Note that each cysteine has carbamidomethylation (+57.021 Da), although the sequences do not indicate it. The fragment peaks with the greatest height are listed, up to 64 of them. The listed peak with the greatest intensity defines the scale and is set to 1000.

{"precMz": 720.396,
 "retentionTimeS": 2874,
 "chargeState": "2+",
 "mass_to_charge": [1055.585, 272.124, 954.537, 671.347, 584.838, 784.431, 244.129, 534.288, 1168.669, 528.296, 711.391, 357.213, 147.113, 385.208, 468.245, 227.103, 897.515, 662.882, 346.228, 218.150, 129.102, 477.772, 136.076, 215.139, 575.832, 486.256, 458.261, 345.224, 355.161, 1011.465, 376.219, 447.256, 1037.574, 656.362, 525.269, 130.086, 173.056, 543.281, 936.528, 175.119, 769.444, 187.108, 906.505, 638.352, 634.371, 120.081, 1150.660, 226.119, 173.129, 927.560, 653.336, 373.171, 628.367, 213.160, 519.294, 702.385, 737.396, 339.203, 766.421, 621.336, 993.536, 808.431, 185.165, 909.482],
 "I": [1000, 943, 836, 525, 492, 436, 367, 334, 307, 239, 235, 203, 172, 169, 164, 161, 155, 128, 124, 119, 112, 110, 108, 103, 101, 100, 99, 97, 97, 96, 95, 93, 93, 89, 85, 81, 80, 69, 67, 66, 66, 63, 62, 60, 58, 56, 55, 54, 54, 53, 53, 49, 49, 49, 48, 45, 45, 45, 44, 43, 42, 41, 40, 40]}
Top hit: N(deam)GVLTGLLHSAGTAK (near certain)
Modified residues: deamidation on N1 | Elemental formula: C62H106N18O21 | Matched intensity: 87% | Source protein: Sll0887 protein (sll0887, Q55361) | Residues the ladder does not order: G12-T13
Peak identities:
| m/z | ion |
|---|---|
| 129.102 | y1-H2O |
| 130.086 | y1-NH3 |
| 147.113 | y1 |
| 173.056 | b2 |
| 185.165 | int. VL-CO |
| 213.160 | int. VL |
| 215.139 | int. LT |
| 218.150 | y2 |
| 244.129 | a3 |
| 272.124 | b3 |
| 357.213 | a4 |
| 376.219 | y4 |
| 385.208 | b4 |
| 447.256 | y5 |
| 458.261 | a5 |
| 468.245 | b5-H2O |
| 477.772 | y10 2+ |
| 486.256 | b5 |
| 519.294 | y11-H2O 2+ |
| 525.269 | b6-H2O |
| 528.296 | y11 2+ |
| 534.288 | y6 |
| 543.281 | b6 |
| 575.832 | y12-H2O 2+ |
| 584.838 | y12 2+ |
| 628.367 | a7 |
| 634.371 | y13 2+ |
| 638.352 | b7-H2O |
| 653.336 | y7-H2O |
| 656.362 | b7 |
| 662.882 | y14 2+ |
| 671.347 | y7 |
| 711.391 | p-H2O 2+ |
| 766.421 | y8-H2O |
| 769.444 | b8 |
| 784.431 | y8 |
| 897.515 | y9 |
| 906.505 | b9 |
| 936.528 | y10-H2O |
| 954.537 | y10 |
| 993.536 | b10 |
| 1037.574 | y11-H2O |
| 1055.585 | y11 |
| 1150.660 | y12-H2O |
| 1168.669 | y12 |

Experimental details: The specimen is from Synechocystis sp. PCC 6803 substr. GT-I. Experimental condition: strain: PCC 6803 substrain GT-I; material: cells; medium: BG-11; setting: turbidostat photobioreactor, artificial day-night light regime, 7% CO2. The sample was digested using trypsin. Spectra from Q Exactive HF, fragmentation method HCD.